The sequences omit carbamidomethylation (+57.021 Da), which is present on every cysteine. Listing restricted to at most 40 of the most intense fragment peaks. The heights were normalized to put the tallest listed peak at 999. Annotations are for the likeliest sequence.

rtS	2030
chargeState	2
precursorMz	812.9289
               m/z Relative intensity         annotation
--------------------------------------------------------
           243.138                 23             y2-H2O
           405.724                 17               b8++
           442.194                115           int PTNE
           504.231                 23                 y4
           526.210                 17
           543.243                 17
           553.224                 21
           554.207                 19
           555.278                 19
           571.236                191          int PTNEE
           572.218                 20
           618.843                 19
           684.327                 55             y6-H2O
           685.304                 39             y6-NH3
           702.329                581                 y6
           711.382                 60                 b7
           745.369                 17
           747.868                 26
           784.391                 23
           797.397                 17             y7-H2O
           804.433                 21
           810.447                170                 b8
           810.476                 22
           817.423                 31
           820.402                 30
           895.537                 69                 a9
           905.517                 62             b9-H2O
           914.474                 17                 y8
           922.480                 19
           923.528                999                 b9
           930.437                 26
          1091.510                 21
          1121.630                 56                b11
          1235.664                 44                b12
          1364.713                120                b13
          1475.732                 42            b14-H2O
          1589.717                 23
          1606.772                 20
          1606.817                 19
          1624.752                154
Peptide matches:
1. EGTRPAVVIPTNEEL [good]
Precursor mass error: -2.2 ppm
Explained intensity: 82%
Cleavages seen: 6 of 14
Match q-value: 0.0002
Residues whose order the peaks leave open: E1-V7, P10-T11, E14-L15

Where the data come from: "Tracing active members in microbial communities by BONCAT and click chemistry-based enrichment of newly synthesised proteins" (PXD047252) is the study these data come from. Organisms in this study: Saccharomyces cerevisiae and Escherichia coli str. K-12 substr. W3110. Conditions of this sample: extract: newly synthesised protein eluate (amino acid-blocked streptavidin beads). The sample was digested using trypsin. The experiment used Bruker Daltonics timsTOF series as its mass spectrometer.